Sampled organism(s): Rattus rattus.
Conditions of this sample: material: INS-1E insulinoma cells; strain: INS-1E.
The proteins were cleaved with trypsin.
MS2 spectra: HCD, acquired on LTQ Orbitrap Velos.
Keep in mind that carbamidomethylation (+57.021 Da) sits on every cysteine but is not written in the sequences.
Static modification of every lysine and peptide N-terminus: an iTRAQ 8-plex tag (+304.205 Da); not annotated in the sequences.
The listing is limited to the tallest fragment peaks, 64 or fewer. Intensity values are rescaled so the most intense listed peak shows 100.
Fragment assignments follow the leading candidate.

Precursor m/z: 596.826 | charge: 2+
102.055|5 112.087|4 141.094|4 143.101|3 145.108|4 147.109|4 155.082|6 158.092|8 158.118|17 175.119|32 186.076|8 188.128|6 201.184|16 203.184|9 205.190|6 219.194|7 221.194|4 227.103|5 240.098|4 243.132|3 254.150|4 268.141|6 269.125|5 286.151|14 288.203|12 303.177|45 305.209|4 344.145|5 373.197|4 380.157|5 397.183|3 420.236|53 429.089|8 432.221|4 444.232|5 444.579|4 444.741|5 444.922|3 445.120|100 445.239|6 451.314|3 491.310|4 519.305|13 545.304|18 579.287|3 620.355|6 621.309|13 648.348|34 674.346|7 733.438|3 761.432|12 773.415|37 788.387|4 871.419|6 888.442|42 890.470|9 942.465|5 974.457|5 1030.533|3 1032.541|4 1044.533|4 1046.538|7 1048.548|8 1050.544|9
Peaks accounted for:
| m/z | ion |
|---|---|
| 175.119 | y(1) +R |
| 303.177 | y(2) +Q |
| 432.221 | y(3) +E |
| 545.304 | y(4) +L |
| 674.346 | y(5) +E |
| 773.415 | y(6) +V |
| 420.236 | b(1) +D |
| 519.305 | b(2) +V |
| 648.348 | b(3) +E |
| 761.432 | b(4) +L |
| 890.470 | b(5) +E |
| 158.092 | y(1)-17 |
| 286.151 | y(2)-17 |
| 491.310 | a(2) |
| 620.355 | a(3) |
| 733.438 | a(4) |
| 243.132 | internal-EL |
| 102.055 | E immonium |
| 112.087 | R-17 immonium |
| 305.209 | cleaved tag |
Likeliest peptide: DVELEQR
Certainty: 0.99
Runners-up: nothing close
PTMs: only the fixed ones; Chemical formula: C43[13C]7H85N14[15N]O18; Calculated monoisotopic mass: 1191.6402 Da; Intensity explained: 44%; Backbone bonds with an ion: 6 of 6; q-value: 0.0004; Observed mass: 1191.637 Da